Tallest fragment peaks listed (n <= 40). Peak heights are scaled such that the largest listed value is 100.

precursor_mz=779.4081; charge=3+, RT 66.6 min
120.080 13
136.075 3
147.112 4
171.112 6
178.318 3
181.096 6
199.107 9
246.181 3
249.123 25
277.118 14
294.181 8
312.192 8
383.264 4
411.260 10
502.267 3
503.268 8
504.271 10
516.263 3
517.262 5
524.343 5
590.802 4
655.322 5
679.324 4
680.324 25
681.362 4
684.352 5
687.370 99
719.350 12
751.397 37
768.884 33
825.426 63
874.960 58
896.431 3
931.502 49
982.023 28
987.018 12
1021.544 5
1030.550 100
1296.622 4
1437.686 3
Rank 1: FEPTLVIVQQ(+0.98)GARPDSSTYVK
P(correct): 90%
Other contenders: FEPTLVIVQ(+0.98)QGARPDSSTYVK (prob. 10%)
Calculated monoisotopic mass: 2335.2060 Da
Matched intensity: 82%
Identified fragments, taking the likeliest candidate:
1030.550  y19++
687.370  b6
825.426  y15++
874.960  y16++
931.502  y17++
768.884  y14++
982.023  y18++
249.123  a2
277.118  b2
120.080  imm F
719.350  y13++
411.260  PTLV internal
199.107  PT internal
294.181  PTL-H2O internal
312.192  PTL internal
171.112  PT-CO internal
181.096  PT-H2O internal
1021.544  y19-H2O++
684.352  y6
524.343  PTLVI internal
655.322  y12++
590.802  y11++
147.112  y1
1437.686  y13
246.181  y2
896.431  y8
136.075  imm Y

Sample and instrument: Species in the dataset: Yarrowia lipolytica and Rhodotorula toruloides. The sample: strain: IFO0880; material: cells; method: label-free data-dependent acquisition, Orbitrap Fusion Lumos. Peptides were generated by digestion with trypsin. Fragmentation used: HCD.